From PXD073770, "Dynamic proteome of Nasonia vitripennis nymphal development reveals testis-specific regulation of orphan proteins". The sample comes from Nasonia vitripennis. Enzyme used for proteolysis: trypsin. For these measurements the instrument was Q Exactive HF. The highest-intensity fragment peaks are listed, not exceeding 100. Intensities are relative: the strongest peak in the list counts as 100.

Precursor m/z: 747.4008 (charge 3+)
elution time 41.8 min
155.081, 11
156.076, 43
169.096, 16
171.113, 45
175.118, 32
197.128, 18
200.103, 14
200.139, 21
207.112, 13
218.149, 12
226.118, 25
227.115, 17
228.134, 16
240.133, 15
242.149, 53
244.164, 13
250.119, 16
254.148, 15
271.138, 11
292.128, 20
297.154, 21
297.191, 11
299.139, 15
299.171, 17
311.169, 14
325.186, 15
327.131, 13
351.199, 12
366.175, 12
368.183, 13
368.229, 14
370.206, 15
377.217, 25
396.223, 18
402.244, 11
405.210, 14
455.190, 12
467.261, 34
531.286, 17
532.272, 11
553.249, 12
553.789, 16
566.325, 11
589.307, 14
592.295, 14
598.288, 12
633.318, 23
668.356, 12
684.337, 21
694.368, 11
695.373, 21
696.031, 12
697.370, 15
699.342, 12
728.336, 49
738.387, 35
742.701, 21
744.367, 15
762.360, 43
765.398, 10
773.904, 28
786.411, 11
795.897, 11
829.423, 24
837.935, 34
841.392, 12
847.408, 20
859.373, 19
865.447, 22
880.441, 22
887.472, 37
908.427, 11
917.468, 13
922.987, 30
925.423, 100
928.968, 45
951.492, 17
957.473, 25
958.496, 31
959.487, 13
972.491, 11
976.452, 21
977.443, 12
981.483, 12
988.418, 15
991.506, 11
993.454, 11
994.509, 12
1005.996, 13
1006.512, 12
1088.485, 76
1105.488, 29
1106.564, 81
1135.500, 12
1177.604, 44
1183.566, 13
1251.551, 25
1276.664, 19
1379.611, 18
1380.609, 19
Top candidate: VGPAAAVQAAQVAPAGRPSSVQAH
Certainty: confident, 99%
Formula: C96H158N32O30
Calculated mass: 2239.1822 Da
Intensity explained: 37%
Backbone bonds with an ion: 14 of 23
Precursor neutral mass: 2239.181 Da
Order not fixed by the main ion series: V1-G2, A10-Q11, P14-S19, S20-Q22
Peak assignments:
y1 156.076
int. GPA 226.118
y2 227.115
int. PAA 240.133
int. AAV 242.149
b3 254.148
y5++ 271.138
int. GPAA 297.154
a4 297.191
int. AVQ 299.171
int. PAAA 311.169
b4 325.186
a5 368.229
int. AAVQ 370.206
b5 396.223
b6 467.261
y11++ 553.789
b7 566.325
y12++ 589.307
y22+++ 695.373
y15++ 738.387
y16-NH3++ 765.398
y16++ 773.904
y17-NH3++ 829.423
y17++ 837.935
y18++ 887.472
y19++ 922.987
y20++ 958.496
y10-H2O 991.506
y11 1106.564
y12 1177.604
y13 1276.664